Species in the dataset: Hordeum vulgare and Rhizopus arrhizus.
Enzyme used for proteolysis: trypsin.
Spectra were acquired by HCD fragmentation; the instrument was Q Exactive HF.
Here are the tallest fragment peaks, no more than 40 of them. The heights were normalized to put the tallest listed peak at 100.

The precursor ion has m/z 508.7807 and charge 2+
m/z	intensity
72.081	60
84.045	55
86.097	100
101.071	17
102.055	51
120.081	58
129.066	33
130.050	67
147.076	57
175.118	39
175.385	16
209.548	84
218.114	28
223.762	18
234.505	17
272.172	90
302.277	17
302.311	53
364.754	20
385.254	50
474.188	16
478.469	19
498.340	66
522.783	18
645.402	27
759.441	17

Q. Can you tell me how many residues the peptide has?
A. 9 residues long.

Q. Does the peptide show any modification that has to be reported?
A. No reportable modification.

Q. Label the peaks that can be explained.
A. {"175.118": "y1 +R", "272.172": "y2 +P", "385.254": "y3 +I", "498.340": "y4 +L", "645.402": "y5 +F", "759.441": "y6 +N", "129.066": "b2 +AG", "101.071": "a2", "84.045": "imm(E-H2O)", "86.097": "imm(L/I)", "102.055": "imm(E)", "120.081": "imm(F)"}

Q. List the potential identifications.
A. AGENFLIPR
Confidence: 0.99
Not ruled out: -

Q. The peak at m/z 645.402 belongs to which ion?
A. Identity of m/z 645.402: y5 - the last 5 residues (FLIPR), charge 1+.

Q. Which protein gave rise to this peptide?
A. Germin-like protein (LOC123451024, A0A8I7B6Q0, Hordeum vulgare), residues 150 to 158.

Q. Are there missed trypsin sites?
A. Count: 0.

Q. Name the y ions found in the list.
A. y1, y2, y3, y4, y5 and y6.